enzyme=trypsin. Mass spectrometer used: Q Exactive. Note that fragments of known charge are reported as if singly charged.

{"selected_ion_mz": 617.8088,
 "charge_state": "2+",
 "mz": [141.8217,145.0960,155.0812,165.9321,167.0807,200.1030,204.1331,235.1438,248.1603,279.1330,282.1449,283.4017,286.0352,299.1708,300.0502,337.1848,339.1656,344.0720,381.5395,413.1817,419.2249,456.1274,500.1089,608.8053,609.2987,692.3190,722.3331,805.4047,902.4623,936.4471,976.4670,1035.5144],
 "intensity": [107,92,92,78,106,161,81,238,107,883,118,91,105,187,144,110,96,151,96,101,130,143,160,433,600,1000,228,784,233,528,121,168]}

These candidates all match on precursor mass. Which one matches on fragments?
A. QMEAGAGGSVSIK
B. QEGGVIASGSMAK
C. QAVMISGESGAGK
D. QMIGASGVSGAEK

Best fit: C

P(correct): 0.99
Peak identities: 200.10 is b2 | 204.13 is y2 | 282.14 is b3-NH3 | 299.17 is b3 | 413.18 is b4-NH3 | 419.22 is y5 | 608.81 is p-H2O(2+) | 609.30 is p-NH3(2+) | 692.32 is y8 | 805.40 is y9 | 936.45 is y10 | 1035.51 is y11